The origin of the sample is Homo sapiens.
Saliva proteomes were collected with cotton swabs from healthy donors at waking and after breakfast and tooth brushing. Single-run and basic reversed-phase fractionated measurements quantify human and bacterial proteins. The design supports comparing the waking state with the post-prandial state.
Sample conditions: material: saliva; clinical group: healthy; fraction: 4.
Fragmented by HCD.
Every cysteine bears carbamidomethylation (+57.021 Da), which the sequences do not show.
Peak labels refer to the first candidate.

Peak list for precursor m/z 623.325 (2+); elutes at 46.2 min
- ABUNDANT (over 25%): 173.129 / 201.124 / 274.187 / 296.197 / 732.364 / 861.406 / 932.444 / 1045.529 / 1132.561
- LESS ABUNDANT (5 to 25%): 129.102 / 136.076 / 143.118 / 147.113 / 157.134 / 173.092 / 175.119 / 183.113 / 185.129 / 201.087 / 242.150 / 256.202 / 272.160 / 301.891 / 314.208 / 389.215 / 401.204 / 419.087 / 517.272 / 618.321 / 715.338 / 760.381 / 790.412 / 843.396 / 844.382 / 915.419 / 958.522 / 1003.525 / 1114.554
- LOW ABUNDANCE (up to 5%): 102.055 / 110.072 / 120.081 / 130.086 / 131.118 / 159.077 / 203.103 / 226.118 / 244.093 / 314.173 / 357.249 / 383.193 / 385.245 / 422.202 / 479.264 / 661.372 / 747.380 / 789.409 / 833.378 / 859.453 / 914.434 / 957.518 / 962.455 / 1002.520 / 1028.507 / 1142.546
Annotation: y1 +R 175.119; y2 +V 274.187; y3 +D 389.215; y4 +Q 517.272; y5 +T 618.321; y6 +N 732.364; y7 +E 861.406; y8 +A 932.444; y9 +L 1045.529; y10 +S 1132.561; b2 +IS 201.124; b3 +L 314.208; b4 +A 385.245; y6-17 715.338; y7-18 843.396; y7-17 844.382; y7-18^2 422.202; y8-18 914.434; y8-17 915.419; y9-17 1028.507; y10-18 1114.554; b2-18 183.113; b3-18 296.197; a2 173.129; a4 357.249; int LA-28 157.134; int AE-28 173.092; int LA 185.129; int AE 201.087; int EN 244.093; int SLA 272.160; int LAE 314.173; int SLAE 401.204; immonium E 102.055
Best hit: ISLAENTQDVR - high
Modified residues: none; Elemental formula: C51H88N16O20; Explained intensity: 83%; Bonds covered: 10 of 10; Order not fixed by the main ion series: none